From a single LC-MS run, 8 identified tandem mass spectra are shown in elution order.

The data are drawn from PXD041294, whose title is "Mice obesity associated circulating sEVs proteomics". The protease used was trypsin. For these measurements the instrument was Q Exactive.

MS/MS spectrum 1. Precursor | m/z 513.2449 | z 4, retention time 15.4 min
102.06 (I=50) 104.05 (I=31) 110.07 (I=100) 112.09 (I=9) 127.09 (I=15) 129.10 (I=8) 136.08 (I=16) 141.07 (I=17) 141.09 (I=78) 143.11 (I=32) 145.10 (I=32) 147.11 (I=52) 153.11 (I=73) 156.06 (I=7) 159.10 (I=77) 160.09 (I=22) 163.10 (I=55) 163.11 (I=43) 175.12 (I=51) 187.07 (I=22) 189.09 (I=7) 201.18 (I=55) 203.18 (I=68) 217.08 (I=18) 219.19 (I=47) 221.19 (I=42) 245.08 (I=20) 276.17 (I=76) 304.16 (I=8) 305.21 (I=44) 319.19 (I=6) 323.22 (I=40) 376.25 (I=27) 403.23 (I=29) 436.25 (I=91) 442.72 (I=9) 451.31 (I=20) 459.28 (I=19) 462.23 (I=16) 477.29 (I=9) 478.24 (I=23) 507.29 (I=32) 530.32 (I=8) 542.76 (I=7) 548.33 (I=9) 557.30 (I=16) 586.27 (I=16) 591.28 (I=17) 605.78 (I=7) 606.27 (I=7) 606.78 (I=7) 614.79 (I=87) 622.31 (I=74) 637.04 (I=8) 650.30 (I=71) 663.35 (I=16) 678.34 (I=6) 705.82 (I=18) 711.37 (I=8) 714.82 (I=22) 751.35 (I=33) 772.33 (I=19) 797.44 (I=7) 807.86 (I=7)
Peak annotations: 102.06 is imm(E) | 104.05 is imm(M) | 110.07 is imm(H) | 112.09 is imm(R-NH3) | 175.12 is y1 | 187.07 is AD internal | 217.08 is SE internal | 245.08 is DE internal | 276.17 is y2 | 436.25 is b1 | 442.72 is y7++ | 462.23 is y4 | 478.24 is y8++ | 507.29 is b2 | 542.76 is y9++ | 586.27 is y10++ | 591.28 is y5 | 605.78 is y11-H2O++ | 606.27 is y11-NH3++ | 606.78 is y11-NH3++ iso1 | 614.79 is y11++ | 622.31 is b3 | 650.30 is y12++ | 705.82 is y13-H2O++ | 714.82 is y13++ | 751.35 is b4 | 772.33 is y14++ | 807.86 is y15++
Candidate peptides:
- [+304.2054]-MADEAGSEAHREGETR (prob. 0.99)
Calculated monoisotopic mass: 2048.9488 Da

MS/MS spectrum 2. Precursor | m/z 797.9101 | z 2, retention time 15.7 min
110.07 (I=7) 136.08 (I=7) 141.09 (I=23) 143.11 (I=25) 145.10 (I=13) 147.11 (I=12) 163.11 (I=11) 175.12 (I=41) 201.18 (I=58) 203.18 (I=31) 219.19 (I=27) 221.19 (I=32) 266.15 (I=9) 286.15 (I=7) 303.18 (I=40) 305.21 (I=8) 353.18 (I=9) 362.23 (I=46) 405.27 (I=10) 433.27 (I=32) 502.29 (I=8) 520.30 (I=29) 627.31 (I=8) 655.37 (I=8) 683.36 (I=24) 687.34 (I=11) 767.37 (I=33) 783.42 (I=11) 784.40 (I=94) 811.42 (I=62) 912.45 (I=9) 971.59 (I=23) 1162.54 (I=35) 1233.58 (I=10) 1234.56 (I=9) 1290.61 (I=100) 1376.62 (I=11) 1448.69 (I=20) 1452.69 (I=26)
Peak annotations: 136.08 is imm(Y) | 175.12 is y1 | 266.15 is PPA internal | 286.15 is y2-NH3 | 303.18 is y2 | 305.21 is cleaved tag | 353.18 is PPAS internal | 362.23 is b1 | 405.27 is a2 | 433.27 is b2 | 502.29 is b3-H2O | 520.30 is b3 | 655.37 is a4 | 683.36 is b4 | 687.34 is y6 | 767.37 is y7-NH3 | 783.42 is a5 | 784.40 is y7 | 811.42 is b5 | 912.45 is y8 | 1162.54 is y10 | 1233.58 is y11
Candidate peptides:
- [+304.2054]-GASYQPPASEQR (prob. 0.99)
Calculated monoisotopic mass: 1593.8054 Da

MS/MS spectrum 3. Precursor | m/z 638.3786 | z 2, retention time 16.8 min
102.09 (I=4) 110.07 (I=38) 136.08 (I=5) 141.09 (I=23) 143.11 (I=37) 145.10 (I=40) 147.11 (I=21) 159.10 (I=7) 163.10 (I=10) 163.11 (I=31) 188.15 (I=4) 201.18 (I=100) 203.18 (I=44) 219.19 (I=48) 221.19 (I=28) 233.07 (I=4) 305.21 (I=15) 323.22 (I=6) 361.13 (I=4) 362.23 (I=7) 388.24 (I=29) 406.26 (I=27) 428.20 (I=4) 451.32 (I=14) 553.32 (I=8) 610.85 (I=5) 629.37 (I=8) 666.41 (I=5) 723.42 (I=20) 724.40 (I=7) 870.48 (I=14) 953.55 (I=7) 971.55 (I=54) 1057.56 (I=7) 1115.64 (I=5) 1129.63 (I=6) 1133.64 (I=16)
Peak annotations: 305.21 is cleaved tag | 406.26 is b1 | 451.32 is y1 | 553.32 is b2 | 629.37 is precursor-H2O++ | 666.41 is y4 | 723.42 is y5 | 724.40 is b5 | 870.48 is y6
Candidate peptides:
- [+304.2054]-TFGGGTK[+304.2054] (prob. 0.90)
Calculated monoisotopic mass: 1274.7444 Da

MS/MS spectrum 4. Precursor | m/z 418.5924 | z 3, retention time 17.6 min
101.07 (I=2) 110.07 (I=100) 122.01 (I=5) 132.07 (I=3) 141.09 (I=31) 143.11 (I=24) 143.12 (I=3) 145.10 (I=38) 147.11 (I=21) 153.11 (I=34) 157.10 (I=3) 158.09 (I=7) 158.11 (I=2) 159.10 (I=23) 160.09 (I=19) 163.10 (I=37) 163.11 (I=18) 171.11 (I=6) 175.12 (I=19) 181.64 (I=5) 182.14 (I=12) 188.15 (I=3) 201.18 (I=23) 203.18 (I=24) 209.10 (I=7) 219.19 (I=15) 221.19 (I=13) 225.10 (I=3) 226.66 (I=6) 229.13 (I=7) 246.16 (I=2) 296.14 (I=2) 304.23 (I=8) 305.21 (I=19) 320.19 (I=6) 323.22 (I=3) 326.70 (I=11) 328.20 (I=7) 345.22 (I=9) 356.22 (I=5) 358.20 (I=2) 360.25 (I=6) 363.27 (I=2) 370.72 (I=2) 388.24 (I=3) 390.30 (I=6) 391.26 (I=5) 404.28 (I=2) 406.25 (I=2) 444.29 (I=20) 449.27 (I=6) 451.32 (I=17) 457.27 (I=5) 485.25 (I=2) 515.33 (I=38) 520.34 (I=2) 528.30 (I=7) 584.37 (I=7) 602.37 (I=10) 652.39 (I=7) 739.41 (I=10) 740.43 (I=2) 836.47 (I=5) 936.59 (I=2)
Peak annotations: 110.07 is imm(H) | 158.09 is y1-NH3 | 175.12 is y1 | 229.13 is y2-NH3 | 246.16 is y2 | 296.14 is SHA internal | 326.70 is y6++ | 328.20 is y3-NH3 | 345.22 is y3 | 390.30 is a1 | 444.29 is y4 | 515.33 is y5 | 584.37 is b3-H2O | 602.37 is b3 | 652.39 is y6 | 739.41 is y7 | 836.47 is y8
Candidate peptides:
- [+304.2054]-IPSHAVVAR (prob. 0.99)
Calculated monoisotopic mass: 1252.7559 Da

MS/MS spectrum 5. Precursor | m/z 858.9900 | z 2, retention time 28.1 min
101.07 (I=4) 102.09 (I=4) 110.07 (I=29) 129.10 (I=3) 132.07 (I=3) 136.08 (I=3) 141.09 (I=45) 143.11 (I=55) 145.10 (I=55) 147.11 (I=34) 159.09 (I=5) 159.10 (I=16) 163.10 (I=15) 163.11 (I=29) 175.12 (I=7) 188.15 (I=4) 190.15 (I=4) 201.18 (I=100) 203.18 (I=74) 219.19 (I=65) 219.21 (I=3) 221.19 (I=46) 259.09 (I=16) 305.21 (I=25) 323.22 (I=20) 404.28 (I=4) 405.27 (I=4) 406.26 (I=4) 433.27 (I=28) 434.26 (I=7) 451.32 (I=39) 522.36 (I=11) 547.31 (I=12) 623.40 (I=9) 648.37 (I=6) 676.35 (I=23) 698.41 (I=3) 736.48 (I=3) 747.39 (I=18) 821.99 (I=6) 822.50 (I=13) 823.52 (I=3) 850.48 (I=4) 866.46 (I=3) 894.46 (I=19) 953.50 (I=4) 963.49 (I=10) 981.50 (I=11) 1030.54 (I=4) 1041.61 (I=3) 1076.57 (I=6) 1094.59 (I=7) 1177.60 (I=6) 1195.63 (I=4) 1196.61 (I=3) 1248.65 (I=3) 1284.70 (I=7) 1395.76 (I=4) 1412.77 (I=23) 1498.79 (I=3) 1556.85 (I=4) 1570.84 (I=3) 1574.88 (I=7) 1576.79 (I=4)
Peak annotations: 101.07 is imm(Q) | 305.21 is cleaved tag | 405.27 is a1 | 433.27 is b1 | 451.32 is y1 | 522.36 is y2 | 547.31 is b2 | 623.40 is y3 | 648.37 is a3 | 676.35 is b3 | 736.48 is y4 | 747.39 is b4 | 823.52 is y5 | 850.48 is precursor-NH3++ | 894.46 is b5 | 953.50 is a6 | 963.49 is b6-H2O | 981.50 is b6 | 1041.61 is y7 | 1076.57 is b7-H2O | 1094.59 is b7 | 1177.60 is b8-H2O | 1195.63 is b8 | 1248.65 is b9-H2O | 1284.70 is y9
Candidate peptides:
- [+304.2054]-QNEAFSLTAK[+304.2054] (prob. 0.99)
Calculated monoisotopic mass: 1715.9668 Da

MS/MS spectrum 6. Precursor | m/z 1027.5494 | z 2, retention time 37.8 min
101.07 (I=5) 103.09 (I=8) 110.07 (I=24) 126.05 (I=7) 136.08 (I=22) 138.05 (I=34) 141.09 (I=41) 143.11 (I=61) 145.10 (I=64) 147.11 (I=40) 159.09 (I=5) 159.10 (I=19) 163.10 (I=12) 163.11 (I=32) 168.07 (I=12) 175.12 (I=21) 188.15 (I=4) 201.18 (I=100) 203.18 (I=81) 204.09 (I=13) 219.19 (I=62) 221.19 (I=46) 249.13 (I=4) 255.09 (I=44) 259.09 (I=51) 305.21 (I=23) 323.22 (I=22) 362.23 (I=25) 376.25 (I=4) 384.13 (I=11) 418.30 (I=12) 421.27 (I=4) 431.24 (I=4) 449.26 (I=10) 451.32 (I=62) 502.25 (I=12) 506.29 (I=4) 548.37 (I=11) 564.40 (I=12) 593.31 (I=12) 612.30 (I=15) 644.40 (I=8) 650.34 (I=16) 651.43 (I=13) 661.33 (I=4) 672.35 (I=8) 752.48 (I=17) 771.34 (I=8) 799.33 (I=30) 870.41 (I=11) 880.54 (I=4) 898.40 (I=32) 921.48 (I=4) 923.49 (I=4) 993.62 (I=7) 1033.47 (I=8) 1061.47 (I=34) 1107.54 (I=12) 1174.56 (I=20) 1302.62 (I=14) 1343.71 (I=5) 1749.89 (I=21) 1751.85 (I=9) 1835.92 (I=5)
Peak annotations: 101.07 is imm(Q) | 136.08 is imm(Y) | 305.21 is cleaved tag | 362.23 is b1 | 421.27 is a2 | 449.26 is b2 | 451.32 is y1 | 506.29 is b3 | 564.40 is y2 | 593.31 is b4 | 650.34 is b5 | 651.43 is y3 | 752.48 is y4 | 771.34 is a6 | 799.33 is b6 | 870.41 is a7 | 880.54 is y5 | 898.40 is b7 | 993.62 is y6 | 1033.47 is a8 | 1061.47 is b8 | 1174.56 is b9 | 1302.62 is b10
Candidate peptides:
- [+304.2054]-GSGSGC[+45.9877]VYLQTSLK[+304.2054] (prob. 0.90)

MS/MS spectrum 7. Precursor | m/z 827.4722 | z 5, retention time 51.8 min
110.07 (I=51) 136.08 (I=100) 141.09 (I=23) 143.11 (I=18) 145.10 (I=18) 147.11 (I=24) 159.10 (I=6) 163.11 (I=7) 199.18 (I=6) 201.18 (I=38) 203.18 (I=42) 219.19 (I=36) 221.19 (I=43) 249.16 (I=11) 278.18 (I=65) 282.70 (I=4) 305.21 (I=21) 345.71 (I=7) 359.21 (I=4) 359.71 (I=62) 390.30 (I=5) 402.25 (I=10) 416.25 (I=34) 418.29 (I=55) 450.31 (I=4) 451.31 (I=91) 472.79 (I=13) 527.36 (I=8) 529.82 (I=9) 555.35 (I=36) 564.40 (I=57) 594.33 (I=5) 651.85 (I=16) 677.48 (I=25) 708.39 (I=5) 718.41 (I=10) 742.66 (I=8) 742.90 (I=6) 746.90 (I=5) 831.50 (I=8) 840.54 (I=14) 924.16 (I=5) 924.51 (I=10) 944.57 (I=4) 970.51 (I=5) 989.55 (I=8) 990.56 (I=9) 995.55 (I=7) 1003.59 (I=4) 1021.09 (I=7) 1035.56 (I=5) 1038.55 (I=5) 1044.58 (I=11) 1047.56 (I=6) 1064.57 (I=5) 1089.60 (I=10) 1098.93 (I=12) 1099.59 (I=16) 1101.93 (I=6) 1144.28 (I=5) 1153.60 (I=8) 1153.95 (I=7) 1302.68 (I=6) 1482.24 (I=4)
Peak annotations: 110.07 is imm(H) | 136.08 is imm(Y) | 278.18 is b2++ | 282.70 is y2++ | 305.21 is cleaved tag | 359.71 is b3++ | 390.30 is a1 | 416.25 is b4++ | 418.29 is b1 | 451.31 is y1 | 472.79 is b5++ | 527.36 is a2 | 529.82 is b6++ | 555.35 is b2 | 564.40 is y2 | 594.33 is b7++ | 651.85 is b8++ | 677.48 is y3 | 708.39 is b9++ | 718.41 is b3 | 831.50 is b4 | 840.54 is y4 | 1021.09 is y11++ | 1302.68 is b8
Candidate peptides:
- [+304.2054]-IHYLLNEDIMK[+304.2054]NEK[+304.2054]DLTFYYLIK[+304.2054] (prob. 0.99)
Calculated monoisotopic mass: 4132.3357 Da

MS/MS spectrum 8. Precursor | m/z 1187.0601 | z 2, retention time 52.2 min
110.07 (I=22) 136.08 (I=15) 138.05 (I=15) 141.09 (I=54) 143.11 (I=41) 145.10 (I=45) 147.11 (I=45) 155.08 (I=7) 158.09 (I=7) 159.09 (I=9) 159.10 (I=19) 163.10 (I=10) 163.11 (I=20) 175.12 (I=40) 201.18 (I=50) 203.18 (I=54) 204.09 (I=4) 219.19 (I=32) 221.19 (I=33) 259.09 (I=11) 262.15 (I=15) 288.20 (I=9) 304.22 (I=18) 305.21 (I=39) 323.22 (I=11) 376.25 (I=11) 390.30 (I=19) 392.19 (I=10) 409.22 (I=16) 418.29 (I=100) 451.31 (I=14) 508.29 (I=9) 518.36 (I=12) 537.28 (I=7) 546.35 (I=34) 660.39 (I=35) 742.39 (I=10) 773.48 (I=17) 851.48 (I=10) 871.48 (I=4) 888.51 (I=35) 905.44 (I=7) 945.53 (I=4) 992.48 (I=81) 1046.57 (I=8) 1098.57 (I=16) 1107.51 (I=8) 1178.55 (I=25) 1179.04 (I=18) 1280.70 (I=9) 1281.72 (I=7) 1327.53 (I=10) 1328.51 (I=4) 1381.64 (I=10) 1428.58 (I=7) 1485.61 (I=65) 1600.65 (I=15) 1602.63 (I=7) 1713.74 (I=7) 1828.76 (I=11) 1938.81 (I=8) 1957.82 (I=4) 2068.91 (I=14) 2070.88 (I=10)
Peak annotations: 136.08 is imm(Y) | 158.09 is y1-NH3 | 175.12 is y1 | 262.15 is y2 | 390.30 is a1 | 392.19 is y3-NH3 | 409.22 is y3 | 418.29 is b1 | 508.29 is y4 | 518.36 is a2 | 546.35 is b2 | 660.39 is b3 | 742.39 is y6 | 773.48 is b4 | 871.48 is b5-NH3 | 888.51 is b5 | 905.44 is y7 | 945.53 is b6 | 992.48 is y8 | 1046.57 is b7 | 1107.51 is y9 | 1178.55 is y10 | 1327.53 is y11 | 1381.64 is b10 | 1428.58 is y12 | 1485.61 is y13 | 1600.65 is y14 | 1713.74 is y15 | 1938.81 is y17-NH3
Candidate peptides:
- [+304.2054]-LQNLDGTC[+45.9877]ADSYSFVFSR (prob. 0.90)